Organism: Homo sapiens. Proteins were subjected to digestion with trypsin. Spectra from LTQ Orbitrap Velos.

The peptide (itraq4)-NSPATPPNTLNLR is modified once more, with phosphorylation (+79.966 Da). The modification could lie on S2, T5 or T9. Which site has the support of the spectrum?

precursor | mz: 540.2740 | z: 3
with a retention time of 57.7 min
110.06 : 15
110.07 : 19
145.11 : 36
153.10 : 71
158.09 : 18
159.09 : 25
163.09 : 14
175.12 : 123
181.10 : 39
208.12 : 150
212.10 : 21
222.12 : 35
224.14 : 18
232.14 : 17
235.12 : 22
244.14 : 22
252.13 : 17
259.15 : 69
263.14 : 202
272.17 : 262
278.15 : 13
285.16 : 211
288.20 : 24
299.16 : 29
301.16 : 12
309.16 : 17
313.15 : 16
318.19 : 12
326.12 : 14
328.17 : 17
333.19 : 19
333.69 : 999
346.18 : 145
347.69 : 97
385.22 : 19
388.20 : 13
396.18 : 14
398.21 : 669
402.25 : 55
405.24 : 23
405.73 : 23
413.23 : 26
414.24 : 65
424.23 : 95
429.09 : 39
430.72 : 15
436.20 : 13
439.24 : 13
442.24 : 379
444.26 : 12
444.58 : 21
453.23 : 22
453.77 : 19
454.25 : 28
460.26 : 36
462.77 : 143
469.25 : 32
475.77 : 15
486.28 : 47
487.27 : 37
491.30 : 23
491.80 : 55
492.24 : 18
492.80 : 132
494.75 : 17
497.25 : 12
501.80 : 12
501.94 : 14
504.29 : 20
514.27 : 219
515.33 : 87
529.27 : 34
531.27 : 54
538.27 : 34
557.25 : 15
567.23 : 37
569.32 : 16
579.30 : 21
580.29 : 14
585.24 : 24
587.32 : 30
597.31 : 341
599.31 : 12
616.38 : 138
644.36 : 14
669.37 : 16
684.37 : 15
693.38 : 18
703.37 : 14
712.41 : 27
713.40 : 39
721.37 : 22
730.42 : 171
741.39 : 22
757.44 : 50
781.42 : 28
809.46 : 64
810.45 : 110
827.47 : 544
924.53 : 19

Answer: T5 ((itraq4)-NSPAT(ph)PPNTLNLR). Compatible with b2 at 346.18 and b4 at 514.27: T5. Not compatible: S2. It is T5, and not T9, that fits y8++ at 462.77, y6 at 730.42 and y7 at 827.47.

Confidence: secure
What each peak is: 827.47 y7; 597.31 b5-H3PO4; 514.27 b4; 730.42 y6; 346.18 b2; 462.77 y8++; 616.38 y5; 175.12 y1; 810.45 y7-NH3; 515.33 y4; 259.15 b1; 414.24 y7++; 809.46 y7-H2O; 402.25 y3; 486.28 a4; 713.40 y6-NH3; 145.11 whole tag; 454.25 y8-NH3++; 712.41 y6-H2O; 288.20 y2; 405.73 y7-NH3++; 405.24 y7-H2O++; 504.29 y9-H3PO4++; 385.22 y3-NH3; 924.53 y8; 158.09 y1-NH3; 328.17 b2-H2O; 309.16 internal PPN; 313.15 internal PNT; 497.25 b4-NH3; 318.19 a2